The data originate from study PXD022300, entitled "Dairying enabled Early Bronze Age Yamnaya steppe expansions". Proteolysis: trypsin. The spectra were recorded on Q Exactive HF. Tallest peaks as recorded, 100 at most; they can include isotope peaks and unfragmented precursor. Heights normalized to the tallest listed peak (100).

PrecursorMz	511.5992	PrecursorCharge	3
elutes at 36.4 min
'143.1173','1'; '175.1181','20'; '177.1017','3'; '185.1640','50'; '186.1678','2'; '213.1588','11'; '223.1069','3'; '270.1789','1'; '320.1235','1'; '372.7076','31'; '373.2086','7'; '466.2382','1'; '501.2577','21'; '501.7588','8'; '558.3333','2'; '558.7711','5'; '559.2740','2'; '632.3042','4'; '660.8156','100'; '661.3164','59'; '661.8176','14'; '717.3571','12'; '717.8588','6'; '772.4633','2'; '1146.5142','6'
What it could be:
1. VIGFDAADQRGLDR 99%
Precursor error: +1.0 ppm | Share of listed intensity explained: 95% | Observed mass: 1531.776 Da
Peak identities:
mz,ion
175.12,y1
185.16,a2
186.17,a2 M+1
213.16,b2
270.18,b3
320.12,internal GFD
372.71,y6^2
373.21,y6^2 M+1
501.26,y9^2
501.76,y9^2 M+1
558.77,y10^2
559.27,y10^2 M+1
632.30,y11^2
660.82,y12^2
661.32,y12^2 M+1
661.82,y12^2 M+2
717.36,y13^2
717.86,y13^2 M+1